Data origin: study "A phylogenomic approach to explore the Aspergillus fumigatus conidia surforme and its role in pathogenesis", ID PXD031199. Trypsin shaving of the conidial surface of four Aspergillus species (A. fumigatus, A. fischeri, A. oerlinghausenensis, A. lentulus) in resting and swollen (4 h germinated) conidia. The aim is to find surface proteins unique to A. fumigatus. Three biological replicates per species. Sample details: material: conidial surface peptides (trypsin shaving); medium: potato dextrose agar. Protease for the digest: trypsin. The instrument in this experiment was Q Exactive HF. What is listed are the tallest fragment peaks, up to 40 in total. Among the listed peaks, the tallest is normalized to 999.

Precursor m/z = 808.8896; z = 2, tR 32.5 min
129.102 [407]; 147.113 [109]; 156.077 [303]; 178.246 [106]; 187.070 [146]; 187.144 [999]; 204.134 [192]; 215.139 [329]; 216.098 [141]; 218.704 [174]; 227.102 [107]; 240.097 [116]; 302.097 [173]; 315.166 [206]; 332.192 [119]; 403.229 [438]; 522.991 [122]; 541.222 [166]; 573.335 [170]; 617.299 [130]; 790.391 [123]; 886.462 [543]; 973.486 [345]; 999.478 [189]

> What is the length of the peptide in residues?
The peptide is 16 residues long.

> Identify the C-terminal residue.
Lysine, i.e. K.

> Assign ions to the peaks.
- y1 +K, 147.113
- y2 +G, 204.134
- y3 +Q, 332.192
- y4 +A, 403.229
- y6 +GL, 573.335
- y9 +PSE, 886.462
- y10 +S, 973.486
- b2 +TL, 215.139
- y1-H2O, 129.102
- y3-NH3, 315.166
- a2, 187.144
- internal GE, 187.070
- internal QS, 216.098
- internal DGE, 302.097

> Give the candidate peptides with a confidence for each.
{"TLDGEQSPSEGLAQGK": "99%"}

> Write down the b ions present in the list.
b2.

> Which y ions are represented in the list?
y1, y2, y3, y4, y6, y9 and y10.

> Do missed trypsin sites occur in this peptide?
No site was missed.

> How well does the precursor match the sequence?
Theory gives m/z 808.8917; the error is then -2.7 ppm.